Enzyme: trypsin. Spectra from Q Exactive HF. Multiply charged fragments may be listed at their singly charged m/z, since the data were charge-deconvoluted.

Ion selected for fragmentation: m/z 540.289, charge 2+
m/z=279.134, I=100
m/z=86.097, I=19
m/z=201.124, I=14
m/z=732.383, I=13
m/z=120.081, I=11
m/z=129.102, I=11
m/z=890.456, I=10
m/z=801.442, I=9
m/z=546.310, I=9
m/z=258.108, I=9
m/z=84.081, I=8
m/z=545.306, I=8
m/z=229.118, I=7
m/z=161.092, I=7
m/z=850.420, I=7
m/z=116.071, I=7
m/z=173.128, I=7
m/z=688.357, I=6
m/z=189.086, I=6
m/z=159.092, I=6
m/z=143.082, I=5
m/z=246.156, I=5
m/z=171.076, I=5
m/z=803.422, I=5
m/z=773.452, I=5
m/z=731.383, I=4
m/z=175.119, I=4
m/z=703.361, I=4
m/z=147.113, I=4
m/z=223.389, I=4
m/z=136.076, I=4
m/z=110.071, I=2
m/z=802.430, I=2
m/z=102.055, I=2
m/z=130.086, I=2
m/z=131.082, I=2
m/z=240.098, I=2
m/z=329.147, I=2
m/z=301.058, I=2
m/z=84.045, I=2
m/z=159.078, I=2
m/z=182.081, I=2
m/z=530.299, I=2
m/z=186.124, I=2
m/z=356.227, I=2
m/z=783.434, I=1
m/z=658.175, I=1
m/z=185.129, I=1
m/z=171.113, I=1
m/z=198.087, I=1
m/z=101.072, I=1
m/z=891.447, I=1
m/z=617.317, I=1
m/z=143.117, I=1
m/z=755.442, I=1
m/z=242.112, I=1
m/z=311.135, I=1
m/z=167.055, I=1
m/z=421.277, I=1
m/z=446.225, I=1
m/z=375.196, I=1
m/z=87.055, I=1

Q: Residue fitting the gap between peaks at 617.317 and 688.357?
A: The observed gap, 71.040, agrees with the residue mass of alanine (A), 71.037.

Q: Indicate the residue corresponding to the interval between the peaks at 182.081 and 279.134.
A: The step is 97.053; proline (P) has residue mass 97.053 and matches it.

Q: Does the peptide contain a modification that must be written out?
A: No, none to report.

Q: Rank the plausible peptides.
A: GKGISSSAIPY - 0.99

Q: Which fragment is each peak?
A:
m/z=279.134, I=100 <y2>
m/z=86.097, I=19 <immonium L/I>
m/z=201.124, I=14 <none>
m/z=732.383, I=13 <none>
m/z=120.081, I=11 <none>
m/z=129.102, I=11 <none>
m/z=890.456, I=10 <none>
m/z=801.442, I=9 <b9>
m/z=546.310, I=9 <none>
m/z=258.108, I=9 <none>
m/z=84.081, I=8 <immonium K-NH3>
m/z=545.306, I=8 <none>
m/z=229.118, I=7 <none>
m/z=161.092, I=7 <none>
m/z=850.420, I=7 <none>
m/z=116.071, I=7 <none>
m/z=173.128, I=7 <none>
m/z=688.357, I=6 <b8>
m/z=189.086, I=6 <none>
m/z=159.092, I=6 <none>
m/z=143.082, I=5 <none>
m/z=246.156, I=5 <none>
m/z=171.076, I=5 <none>
m/z=803.422, I=5 <none>
m/z=773.452, I=5 <a9>
m/z=731.383, I=4 <none>
m/z=175.119, I=4 <none>
m/z=703.361, I=4 <none>
m/z=147.113, I=4 <none>
m/z=223.389, I=4 <none>
m/z=136.076, I=4 <immonium Y>
m/z=110.071, I=2 <none>
m/z=802.430, I=2 <none>
m/z=102.055, I=2 <none>
m/z=130.086, I=2 <none>
m/z=131.082, I=2 <none>
m/z=240.098, I=2 <none>
m/z=329.147, I=2 <none>
m/z=301.058, I=2 <none>
m/z=84.045, I=2 <none>
m/z=159.078, I=2 <none>
m/z=182.081, I=2 <y1>
m/z=530.299, I=2 <b6>
m/z=186.124, I=2 <b2>
m/z=356.227, I=2 <b4>
m/z=783.434, I=1 <b9-H2O>
m/z=658.175, I=1 <none>
m/z=185.129, I=1 <none>
m/z=171.113, I=1 <none>
m/z=198.087, I=1 <none>
m/z=101.072, I=1 <none>
m/z=891.447, I=1 <none>
m/z=617.317, I=1 <b7>
m/z=143.117, I=1 <none>
m/z=755.442, I=1 <none>
m/z=242.112, I=1 <none>
m/z=311.135, I=1 <none>
m/z=167.055, I=1 <none>
m/z=421.277, I=1 <none>
m/z=446.225, I=1 <none>
m/z=375.196, I=1 <none>
m/z=87.055, I=1 <none>

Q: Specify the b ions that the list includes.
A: b2, b4, b6, b7, b8 and b9.